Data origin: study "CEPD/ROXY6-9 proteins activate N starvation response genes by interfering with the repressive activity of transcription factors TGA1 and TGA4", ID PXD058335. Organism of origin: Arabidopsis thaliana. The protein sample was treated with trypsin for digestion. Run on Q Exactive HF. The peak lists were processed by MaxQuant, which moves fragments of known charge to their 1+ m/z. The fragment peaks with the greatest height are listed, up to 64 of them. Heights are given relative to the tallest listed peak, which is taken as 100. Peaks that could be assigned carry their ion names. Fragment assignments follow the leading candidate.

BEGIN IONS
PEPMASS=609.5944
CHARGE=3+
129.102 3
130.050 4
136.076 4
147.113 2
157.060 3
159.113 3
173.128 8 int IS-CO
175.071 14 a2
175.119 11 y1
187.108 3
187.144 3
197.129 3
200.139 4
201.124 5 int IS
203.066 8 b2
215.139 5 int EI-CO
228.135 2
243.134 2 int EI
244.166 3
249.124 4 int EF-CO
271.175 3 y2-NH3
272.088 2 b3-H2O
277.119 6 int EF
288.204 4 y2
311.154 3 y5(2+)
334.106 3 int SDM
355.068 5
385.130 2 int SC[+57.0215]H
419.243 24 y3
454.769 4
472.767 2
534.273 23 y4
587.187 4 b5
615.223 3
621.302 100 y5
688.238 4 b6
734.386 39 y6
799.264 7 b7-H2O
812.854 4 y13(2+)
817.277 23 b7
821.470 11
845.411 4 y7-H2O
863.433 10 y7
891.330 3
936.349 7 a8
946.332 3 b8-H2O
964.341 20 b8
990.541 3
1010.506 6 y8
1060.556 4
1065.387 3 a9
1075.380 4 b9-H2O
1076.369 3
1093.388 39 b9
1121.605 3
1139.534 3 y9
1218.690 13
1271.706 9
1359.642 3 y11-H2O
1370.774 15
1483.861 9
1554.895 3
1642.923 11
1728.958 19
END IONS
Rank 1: DSSC[+57.0215]HTEFEISDMLR, probability 99%
Formula: C74H115N21O29S2 | Error: +0.1 ppm | Matched intensity: 73% | Bonds covered: 11 of 14